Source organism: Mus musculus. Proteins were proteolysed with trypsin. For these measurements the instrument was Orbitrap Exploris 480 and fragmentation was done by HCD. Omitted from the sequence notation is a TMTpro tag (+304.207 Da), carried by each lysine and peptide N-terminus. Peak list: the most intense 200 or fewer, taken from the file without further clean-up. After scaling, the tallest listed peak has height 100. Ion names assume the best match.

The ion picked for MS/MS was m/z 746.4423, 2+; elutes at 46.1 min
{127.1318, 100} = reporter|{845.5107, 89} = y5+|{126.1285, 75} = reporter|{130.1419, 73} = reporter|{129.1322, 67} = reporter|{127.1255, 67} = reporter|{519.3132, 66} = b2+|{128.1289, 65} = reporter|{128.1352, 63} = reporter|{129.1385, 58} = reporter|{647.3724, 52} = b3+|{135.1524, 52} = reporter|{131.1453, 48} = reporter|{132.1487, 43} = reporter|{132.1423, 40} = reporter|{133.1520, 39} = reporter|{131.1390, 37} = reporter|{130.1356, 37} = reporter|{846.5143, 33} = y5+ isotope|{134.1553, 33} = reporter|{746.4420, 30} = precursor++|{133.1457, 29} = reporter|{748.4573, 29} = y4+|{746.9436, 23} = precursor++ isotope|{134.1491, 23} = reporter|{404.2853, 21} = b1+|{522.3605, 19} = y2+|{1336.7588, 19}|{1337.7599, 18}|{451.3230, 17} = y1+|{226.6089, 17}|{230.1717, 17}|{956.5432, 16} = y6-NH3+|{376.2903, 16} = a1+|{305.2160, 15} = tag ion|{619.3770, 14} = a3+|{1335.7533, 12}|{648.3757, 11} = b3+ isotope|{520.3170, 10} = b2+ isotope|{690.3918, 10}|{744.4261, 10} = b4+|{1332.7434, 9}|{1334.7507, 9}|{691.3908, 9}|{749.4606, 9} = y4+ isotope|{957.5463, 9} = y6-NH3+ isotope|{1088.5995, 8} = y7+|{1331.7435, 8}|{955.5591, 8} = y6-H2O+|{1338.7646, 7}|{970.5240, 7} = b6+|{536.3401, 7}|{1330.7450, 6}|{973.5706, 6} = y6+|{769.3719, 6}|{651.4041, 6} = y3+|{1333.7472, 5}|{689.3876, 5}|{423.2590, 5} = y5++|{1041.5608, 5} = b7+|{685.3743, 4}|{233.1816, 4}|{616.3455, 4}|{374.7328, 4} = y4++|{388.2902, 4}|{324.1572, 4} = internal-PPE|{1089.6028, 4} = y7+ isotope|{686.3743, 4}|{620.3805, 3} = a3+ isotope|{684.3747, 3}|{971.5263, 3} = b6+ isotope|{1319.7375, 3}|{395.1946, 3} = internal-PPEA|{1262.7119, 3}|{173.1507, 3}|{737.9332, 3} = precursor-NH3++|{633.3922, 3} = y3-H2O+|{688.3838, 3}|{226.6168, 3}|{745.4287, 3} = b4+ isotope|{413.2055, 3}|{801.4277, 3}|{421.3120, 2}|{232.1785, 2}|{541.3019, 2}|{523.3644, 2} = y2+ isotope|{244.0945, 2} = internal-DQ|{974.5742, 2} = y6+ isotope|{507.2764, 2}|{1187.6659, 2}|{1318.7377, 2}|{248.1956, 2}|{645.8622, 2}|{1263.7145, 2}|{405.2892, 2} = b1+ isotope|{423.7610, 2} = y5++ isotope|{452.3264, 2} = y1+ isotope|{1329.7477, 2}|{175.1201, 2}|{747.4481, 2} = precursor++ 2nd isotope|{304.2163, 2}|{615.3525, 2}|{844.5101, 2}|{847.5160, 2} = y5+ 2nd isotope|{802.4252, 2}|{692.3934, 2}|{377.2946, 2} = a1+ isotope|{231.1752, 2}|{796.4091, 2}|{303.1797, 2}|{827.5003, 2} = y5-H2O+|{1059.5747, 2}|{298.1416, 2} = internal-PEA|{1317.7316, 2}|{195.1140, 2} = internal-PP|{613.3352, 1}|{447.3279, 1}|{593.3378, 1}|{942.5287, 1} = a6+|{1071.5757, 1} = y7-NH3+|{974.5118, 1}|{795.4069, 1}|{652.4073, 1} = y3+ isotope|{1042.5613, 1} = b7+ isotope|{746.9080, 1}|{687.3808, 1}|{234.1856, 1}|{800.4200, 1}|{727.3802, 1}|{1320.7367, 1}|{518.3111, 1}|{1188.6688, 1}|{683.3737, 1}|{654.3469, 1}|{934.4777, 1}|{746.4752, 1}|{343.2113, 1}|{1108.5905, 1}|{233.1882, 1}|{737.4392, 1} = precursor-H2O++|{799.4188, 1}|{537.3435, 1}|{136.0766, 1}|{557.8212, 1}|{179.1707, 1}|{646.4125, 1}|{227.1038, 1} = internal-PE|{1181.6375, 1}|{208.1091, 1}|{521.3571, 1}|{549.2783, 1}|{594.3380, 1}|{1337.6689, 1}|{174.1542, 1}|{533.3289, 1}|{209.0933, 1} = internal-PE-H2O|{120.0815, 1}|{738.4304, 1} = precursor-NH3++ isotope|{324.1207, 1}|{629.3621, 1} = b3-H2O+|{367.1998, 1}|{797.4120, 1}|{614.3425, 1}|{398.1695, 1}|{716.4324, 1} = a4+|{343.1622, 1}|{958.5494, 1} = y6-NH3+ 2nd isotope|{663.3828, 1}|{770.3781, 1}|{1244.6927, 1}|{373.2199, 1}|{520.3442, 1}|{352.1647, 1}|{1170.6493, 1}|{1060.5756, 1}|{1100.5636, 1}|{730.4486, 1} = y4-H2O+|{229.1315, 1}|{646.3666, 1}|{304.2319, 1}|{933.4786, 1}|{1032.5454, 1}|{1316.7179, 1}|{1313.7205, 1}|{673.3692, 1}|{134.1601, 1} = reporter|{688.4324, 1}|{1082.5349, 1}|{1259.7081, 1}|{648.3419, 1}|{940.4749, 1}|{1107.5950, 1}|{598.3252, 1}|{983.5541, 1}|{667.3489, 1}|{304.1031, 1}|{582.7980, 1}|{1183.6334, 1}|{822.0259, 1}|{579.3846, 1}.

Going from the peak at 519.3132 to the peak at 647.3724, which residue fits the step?
The distance between the peaks is 128.0592, which fits the residue mass of glutamine (Q), 128.0586.

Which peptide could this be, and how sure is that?
VDQPPEAK
P(correct): 99%
Lower-ranked matches: none

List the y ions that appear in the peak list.
y1, y2, y3, y4, y5, y6 and y7.